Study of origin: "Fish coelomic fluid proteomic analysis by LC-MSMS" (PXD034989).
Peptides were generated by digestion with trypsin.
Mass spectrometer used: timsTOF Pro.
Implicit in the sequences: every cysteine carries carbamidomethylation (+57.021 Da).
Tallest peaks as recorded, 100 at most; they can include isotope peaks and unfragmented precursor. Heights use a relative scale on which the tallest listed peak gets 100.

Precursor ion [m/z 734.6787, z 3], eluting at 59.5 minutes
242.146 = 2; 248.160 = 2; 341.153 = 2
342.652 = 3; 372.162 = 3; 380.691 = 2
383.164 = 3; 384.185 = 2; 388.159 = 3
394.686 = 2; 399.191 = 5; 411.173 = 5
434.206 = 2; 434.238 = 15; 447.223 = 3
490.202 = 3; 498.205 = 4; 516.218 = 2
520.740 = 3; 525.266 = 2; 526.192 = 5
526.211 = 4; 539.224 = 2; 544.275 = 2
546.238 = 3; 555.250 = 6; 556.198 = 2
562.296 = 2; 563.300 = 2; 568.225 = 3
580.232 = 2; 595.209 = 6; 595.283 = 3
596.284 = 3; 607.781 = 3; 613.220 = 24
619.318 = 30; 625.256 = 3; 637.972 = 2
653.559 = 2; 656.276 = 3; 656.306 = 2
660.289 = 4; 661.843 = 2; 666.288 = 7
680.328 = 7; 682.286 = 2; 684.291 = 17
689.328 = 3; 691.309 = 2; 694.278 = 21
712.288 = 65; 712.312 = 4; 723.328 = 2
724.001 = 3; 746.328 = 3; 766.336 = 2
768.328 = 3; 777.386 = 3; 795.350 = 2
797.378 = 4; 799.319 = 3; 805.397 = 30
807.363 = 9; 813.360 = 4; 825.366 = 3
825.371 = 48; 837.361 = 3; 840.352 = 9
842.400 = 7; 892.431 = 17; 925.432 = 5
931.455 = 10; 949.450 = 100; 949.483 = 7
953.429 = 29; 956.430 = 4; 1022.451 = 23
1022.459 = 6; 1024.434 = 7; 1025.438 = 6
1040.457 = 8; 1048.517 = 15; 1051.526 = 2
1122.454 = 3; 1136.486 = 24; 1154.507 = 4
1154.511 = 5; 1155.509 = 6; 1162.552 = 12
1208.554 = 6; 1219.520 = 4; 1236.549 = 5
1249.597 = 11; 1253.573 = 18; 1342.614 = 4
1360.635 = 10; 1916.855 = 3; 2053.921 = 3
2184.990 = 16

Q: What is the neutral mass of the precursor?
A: Subtract 1.00728 from the m/z and multiply the result by 3: 2201.014 Da.

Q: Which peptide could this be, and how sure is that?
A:
  GSEHDSVIQSNVGSWGQWTK, 0.99

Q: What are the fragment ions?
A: 248.160 = y2; 388.159 = internal GSWG; 394.686 = y6-NH3++; 434.238 = y3; 520.740 = b10++; 526.192 = b5; 562.296 = y4; 595.209 = b6-H2O; 613.220 = b6; 619.318 = y5; 680.328 = y12-H2O++; 684.291 = a7; 689.328 = y12++; 694.278 = b7-H2O; 712.288 = b7; 797.378 = a8; 805.397 = y6; 807.363 = b8-H2O; 825.371 = b8; 892.431 = y7; 925.432 = a9; 949.450 = y8; 953.429 = b9; 1022.451 = b10-H2O; 1040.457 = b10; 1048.517 = y9; 1136.486 = b11-H2O; 1154.507 = b11; 1155.509 = b11 M+1; 1162.552 = y10; 1236.549 = b12-NH3; 1249.597 = y11; 1253.573 = b12; 1360.635 = y12-NH3